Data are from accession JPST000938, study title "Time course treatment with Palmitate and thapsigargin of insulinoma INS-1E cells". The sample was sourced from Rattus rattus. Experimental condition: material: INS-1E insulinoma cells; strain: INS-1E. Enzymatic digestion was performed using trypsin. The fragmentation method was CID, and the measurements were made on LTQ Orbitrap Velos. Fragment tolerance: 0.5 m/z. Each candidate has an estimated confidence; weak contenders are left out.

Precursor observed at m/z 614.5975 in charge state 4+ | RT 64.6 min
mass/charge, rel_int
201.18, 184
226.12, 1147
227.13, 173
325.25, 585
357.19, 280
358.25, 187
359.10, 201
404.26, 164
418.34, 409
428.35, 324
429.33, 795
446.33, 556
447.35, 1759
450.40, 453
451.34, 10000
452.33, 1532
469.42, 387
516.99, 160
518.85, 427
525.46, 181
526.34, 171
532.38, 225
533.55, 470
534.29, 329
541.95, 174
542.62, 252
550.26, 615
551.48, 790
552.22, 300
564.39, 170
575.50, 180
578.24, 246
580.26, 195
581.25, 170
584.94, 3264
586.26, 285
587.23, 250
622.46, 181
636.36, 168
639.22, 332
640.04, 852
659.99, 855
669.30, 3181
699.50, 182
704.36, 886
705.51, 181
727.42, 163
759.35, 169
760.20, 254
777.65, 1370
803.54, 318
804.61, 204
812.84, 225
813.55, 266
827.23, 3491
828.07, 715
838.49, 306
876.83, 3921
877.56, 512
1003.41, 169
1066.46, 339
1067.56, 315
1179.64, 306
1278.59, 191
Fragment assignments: none
Top candidate: unidentified